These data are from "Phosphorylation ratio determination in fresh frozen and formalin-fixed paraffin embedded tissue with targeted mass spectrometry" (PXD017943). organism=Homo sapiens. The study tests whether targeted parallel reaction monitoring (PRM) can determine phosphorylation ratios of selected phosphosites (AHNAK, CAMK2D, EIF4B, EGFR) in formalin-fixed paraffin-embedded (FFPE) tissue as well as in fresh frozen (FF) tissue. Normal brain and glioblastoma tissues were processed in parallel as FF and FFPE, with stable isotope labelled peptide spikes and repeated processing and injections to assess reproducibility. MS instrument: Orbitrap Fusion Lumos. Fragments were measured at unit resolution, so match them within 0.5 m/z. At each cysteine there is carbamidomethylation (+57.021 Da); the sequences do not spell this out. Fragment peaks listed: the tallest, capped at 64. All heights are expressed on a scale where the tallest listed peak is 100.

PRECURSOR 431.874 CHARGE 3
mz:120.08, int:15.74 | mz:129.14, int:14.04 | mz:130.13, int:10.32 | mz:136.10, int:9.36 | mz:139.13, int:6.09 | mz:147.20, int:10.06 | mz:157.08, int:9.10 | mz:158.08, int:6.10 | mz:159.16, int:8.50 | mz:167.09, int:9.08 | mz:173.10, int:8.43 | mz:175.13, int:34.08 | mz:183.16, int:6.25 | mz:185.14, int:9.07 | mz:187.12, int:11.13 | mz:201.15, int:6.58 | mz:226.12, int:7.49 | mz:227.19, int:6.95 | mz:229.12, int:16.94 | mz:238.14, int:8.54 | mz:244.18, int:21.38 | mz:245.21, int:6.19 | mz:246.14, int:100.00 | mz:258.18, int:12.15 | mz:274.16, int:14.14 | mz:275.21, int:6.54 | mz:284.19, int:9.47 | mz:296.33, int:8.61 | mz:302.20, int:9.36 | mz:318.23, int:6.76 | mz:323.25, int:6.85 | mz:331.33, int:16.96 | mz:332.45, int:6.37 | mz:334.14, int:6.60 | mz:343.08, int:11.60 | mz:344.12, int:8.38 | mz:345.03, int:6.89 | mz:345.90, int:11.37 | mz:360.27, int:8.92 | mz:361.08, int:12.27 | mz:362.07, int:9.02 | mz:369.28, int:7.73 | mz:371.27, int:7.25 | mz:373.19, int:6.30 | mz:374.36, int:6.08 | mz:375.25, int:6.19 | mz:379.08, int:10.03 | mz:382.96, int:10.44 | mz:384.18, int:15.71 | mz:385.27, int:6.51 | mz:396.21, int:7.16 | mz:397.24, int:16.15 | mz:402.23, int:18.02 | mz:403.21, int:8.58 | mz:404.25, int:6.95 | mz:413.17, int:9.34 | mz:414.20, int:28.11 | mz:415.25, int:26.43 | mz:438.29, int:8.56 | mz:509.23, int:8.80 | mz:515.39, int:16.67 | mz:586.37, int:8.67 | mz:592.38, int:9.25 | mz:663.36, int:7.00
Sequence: DPRNT[Phospho]DLRAR - very high
Modifications: phosphorylation on T5 | Calculated mass: 1292.5987 Da | Neutral mass: 1292.600 Da | Stretches of unproven order: D1-R3, N4-D6
Peak assignments: 157.08 (y1-18), 175.13 (y1), 185.14 (a2 or b3^2+), 229.12 (y2-17), 246.14 (y2), 369.28 (b3), 402.23 (y3), 515.39 (y4)